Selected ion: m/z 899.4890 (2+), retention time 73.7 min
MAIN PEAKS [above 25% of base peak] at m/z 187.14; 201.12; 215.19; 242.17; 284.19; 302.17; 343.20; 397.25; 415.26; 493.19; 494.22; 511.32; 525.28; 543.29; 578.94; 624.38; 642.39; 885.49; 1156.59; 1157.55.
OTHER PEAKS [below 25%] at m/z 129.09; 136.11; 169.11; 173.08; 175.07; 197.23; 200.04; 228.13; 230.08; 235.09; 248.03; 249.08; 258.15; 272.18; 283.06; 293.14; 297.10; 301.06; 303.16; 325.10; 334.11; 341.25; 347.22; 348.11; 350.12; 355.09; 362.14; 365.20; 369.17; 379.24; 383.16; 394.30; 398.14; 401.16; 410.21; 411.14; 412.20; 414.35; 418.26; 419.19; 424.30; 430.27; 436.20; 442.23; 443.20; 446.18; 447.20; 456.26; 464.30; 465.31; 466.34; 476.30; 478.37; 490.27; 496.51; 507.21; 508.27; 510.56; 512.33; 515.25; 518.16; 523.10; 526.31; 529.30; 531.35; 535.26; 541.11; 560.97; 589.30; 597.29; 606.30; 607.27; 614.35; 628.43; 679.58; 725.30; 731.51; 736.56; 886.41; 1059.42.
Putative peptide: SITIQVPSSPQELATAR
Probability correct: 99%
Other candidates: none found
Modified residues: none | Chemical formula: C77H132N22O27 | Calculated monoisotopic mass: 1796.9632 Da | Intensity explained: 42% | Backbone bonds with an ion: 10 of 16 | Source protein: ABC-type transport auxiliary lipoprotein family protein (N4G62_02735, A0ABU5LLY3) | Location: 50-66 | Order taken from the database: S1-I2, P7-S9, P10-E12, T15-A16
Matched peaks:
| m/z | ion |
|---|---|
| 1156.59 | y11 |
| 284.19 | b3-H2O |
| 397.25 | b4-H2O |
| 302.17 | b3 |
| 578.94 | y11++ |
| 624.38 | b6-H2O |
| 1157.55 | y11 M+1 |
| 525.28 | b5-H2O |
| 885.49 | y8 |
| 201.12 | b2 |
| 415.26 | b4 |
| 642.39 | b6 |
| 543.29 | b5 |
| 173.08 | a2 |
| 418.26 | y4 |
| 228.13 | y2-H2O |
| 175.07 | y1 |
| 347.22 | y3 |
| 398.14 | b4-H2O M+1 |
| 628.43 | y12++ |
| 886.41 | y8 M+1 |
| 614.35 | a6 |
| 531.35 | y5 |

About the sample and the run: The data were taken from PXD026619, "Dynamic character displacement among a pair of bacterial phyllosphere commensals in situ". Species listed for the study: Rhizobium sp. Leaf68 and Sphingomonas sp. Leaf257. Peptides were generated by digestion with trypsin. These are HCD spectra acquired on Orbitrap Fusion. MS2 resolution: low (0.5 m/z tolerance).